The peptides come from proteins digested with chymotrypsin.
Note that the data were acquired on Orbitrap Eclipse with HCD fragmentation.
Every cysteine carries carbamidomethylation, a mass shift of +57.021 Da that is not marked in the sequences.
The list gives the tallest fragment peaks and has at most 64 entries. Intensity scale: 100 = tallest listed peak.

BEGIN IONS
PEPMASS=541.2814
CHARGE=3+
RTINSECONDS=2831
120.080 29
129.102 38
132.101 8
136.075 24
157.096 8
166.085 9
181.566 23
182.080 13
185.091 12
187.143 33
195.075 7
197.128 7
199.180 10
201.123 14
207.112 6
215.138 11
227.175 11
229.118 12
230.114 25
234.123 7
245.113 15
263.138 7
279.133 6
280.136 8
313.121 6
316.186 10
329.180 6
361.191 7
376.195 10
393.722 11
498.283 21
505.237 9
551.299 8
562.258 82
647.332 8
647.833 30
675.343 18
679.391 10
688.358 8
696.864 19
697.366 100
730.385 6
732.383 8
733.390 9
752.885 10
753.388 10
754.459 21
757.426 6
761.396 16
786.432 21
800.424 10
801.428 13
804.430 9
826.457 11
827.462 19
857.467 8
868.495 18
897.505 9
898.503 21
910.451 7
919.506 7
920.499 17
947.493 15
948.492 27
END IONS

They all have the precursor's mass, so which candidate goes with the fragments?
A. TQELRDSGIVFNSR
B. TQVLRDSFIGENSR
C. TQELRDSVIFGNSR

TQVLRDSFIGENSR, labeled B.

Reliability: high
Ion assignments:
* 120.080 = immonium F
* 230.114 = b2
* 329.180 = b3
* 376.195 = y3
* 505.237 = y4
* 562.258 = y5
* 647.332 = y11++
* 675.343 = y6
* 688.358 = y12-NH3++
* 696.864 = y12++
* 800.424 = b7
* 919.506 = a8
* 947.493 = b8